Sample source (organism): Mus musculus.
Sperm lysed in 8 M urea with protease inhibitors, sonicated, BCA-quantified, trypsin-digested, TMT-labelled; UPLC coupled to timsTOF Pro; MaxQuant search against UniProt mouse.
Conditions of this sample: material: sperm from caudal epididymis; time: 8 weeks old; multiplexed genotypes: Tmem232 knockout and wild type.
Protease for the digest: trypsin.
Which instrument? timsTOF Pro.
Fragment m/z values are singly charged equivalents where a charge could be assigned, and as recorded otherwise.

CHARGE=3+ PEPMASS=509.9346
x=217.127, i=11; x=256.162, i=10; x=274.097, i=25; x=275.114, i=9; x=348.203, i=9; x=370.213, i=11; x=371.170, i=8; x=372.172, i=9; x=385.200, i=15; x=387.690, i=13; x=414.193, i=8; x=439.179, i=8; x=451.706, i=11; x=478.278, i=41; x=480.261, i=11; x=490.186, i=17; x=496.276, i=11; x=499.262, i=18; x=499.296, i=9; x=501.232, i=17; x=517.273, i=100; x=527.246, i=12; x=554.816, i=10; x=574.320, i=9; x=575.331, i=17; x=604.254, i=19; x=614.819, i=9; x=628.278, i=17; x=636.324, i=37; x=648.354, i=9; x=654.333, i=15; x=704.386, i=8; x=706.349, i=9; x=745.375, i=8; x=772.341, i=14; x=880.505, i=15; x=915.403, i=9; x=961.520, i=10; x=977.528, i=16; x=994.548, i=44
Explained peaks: y_4 = 517.273, y_5 +H = 654.333, y_7 +LI = 880.505, y_8 +N = 994.548, y_4-H2O = 499.262, y_5-H2O = 636.324, y_8-NH3 = 977.528, IHP internal = 348.203, PWS internal = 371.170, NLIH internal = 478.278
First choice: FSDAINLIHPWSK
Confidence: 90%
Lower-ranked matches: none close
Modifications: none
Elemental formula: C72H106N18O19
Monoisotopic mass: 1526.7882 Da
Source protein: Tetratricopeptide repeat domain 39D (Ttc39d, Q0VF76)
Position in protein: 80-92
Protein's organism: Mus musculus
Neutral mass: 1526.782 Da